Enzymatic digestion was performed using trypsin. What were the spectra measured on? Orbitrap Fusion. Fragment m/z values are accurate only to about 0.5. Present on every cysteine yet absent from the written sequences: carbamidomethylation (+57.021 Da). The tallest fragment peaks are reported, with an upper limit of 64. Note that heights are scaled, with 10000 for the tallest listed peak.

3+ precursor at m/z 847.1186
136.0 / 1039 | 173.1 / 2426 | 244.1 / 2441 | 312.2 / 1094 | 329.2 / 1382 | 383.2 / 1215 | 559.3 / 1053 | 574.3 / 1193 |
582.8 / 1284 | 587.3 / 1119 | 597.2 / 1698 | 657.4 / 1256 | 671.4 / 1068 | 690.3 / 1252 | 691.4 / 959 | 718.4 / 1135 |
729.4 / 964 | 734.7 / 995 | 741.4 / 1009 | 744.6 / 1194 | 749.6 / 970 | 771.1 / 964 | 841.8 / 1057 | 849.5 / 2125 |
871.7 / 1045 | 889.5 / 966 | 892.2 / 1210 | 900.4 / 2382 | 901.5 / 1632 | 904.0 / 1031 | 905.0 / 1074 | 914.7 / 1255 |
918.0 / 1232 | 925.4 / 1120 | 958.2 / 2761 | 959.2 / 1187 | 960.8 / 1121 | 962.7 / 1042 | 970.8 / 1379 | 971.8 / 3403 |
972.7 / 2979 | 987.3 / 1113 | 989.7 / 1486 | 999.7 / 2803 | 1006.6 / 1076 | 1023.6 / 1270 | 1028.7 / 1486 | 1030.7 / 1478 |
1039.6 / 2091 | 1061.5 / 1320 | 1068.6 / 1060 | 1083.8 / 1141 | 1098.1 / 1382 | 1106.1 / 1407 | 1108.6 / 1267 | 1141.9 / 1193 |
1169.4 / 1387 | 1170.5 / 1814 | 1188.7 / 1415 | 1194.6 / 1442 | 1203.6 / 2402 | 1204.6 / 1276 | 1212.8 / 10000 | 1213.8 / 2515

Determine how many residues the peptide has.
It contains 23 residues.

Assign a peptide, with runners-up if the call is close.
SLQAEAIEGGELEAIKPLPWYPK 99%

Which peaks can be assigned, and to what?
136.0 Imm-Y, 173.1 a2, 244.1 y2, 312.2 b3-NH3, 329.2 b3, 383.2 b4-NH3, 671.4 y11++ or y18+++, 690.3 y5, 849.5 y15++, 900.4 y7, 901.5 y7 13C, 970.8 y17++, 1028.7 y8, 1106.1 y20++, 1141.9 y9, 1212.8 y10, 1213.8 y10 13C

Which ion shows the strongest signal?
The signal at m/z 1212.8 is annotated y10: the last 10 residues (AIKPLPWYPK), charge 1+.

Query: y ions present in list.
y2, y5, y7, y8, y9, y10, y15, y17 and y20.

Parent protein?
Uncharacterized protein At2g22400 (At2g22400, Q9SJZ4), residues 110 to 132 (not unique: other genes encoding it, 3).